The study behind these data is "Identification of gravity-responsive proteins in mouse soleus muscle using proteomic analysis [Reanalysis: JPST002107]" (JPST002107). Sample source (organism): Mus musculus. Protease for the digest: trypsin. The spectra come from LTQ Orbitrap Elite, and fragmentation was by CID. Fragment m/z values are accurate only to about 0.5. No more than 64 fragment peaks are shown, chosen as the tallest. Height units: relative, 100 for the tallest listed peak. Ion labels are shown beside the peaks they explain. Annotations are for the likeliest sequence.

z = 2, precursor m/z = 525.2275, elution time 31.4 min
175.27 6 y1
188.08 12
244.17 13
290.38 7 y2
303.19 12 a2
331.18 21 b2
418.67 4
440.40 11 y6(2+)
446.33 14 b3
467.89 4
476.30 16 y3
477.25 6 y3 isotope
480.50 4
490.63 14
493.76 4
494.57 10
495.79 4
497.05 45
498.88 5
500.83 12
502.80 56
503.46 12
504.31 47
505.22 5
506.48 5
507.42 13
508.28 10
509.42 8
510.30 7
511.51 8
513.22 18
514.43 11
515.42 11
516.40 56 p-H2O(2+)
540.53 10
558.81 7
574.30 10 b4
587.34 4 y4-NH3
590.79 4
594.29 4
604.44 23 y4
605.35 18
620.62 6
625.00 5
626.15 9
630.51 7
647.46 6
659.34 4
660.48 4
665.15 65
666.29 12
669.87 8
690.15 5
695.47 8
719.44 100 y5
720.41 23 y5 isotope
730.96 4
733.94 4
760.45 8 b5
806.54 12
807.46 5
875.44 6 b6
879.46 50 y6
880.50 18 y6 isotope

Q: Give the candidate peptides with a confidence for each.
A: (+57.02)-IC(+57.02)DQWDR
Estimated confidence: 0.90

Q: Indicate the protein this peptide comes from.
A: Alpha-actinin-2 (Actn2, Q9JI91), residues 486 to 492.

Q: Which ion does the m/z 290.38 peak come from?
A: m/z 290.38 is assigned as y2, that is, the last 2 residues (DR), charge 1+.